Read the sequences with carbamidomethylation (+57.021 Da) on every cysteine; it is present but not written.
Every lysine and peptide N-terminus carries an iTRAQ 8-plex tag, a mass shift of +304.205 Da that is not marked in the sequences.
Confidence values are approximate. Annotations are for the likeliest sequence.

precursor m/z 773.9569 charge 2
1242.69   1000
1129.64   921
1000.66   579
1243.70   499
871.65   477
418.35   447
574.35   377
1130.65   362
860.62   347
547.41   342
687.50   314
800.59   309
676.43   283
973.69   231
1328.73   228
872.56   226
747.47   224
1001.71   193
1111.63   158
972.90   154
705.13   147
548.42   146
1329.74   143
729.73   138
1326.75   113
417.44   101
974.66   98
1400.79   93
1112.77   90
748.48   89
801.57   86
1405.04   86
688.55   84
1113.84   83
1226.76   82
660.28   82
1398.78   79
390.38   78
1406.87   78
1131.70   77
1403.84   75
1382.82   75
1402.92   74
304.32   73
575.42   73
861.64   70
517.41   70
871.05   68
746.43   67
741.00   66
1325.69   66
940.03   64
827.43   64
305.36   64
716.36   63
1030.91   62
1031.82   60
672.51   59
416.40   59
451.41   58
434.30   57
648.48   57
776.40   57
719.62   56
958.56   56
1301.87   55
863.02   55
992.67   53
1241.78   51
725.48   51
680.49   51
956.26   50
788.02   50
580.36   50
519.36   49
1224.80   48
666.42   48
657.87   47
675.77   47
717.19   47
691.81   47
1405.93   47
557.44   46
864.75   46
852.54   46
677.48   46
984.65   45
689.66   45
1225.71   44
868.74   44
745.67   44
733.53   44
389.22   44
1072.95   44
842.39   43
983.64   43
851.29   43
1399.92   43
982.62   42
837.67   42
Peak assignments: a1 390.38; y4 416.40; b1 418.35; y5 517.41; a2 519.36; b2 547.41; b2 iso1 548.42; y6 574.35; y6 iso1 575.42; a3 648.48; b3 676.43; b3 iso1 677.48; y7 687.50; y7 iso1 688.55; b4 747.47; b4 iso1 748.48; y8 800.59; y8 iso1 801.57; b5 860.62; b5 iso1 861.64; y9 871.65; y9 iso1 872.56; b6 973.69; b6 iso1 974.66; y10-H2O 982.62; y10-NH3 983.64; y10 1000.66; y10 iso1 1001.71; y11-H2O 1111.63; y11-H2O iso1 1112.77; y11 1129.64; y11 iso1 1130.65; b9-H2O 1226.76; b10 1301.87
Interpretation: LEEAILGTIGAR
Match probability: 99%
Modifications: only the fixed ones | Formula: C61[13C]7H119N18[15N]O21 | Theoretical neutral mass: 1545.9033 Da | Error: -2.6 ppm | Share of listed intensity explained: 55% | Cleavages seen: 9 of 11 | Protein match: Dedicator of cytokinesis 6 (Dock6, A0A8I6ANH8) | Position in protein: 1387-1398 | Precursor neutral mass: 1545.899 Da | Order not fixed by the main ion series: I9-G10, A11-R12

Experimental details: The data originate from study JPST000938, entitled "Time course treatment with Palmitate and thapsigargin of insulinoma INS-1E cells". In terms of species, the sample is from Rattus rattus. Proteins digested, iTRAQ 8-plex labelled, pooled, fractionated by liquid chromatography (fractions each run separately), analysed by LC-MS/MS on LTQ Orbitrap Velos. The sample: material: INS-1E insulinoma cells; strain: INS-1E. The peptides come from proteins digested with trypsin. Instrument: LTQ Orbitrap Velos, CID. Fragment masses are of low resolution, good to about 0.5 m/z.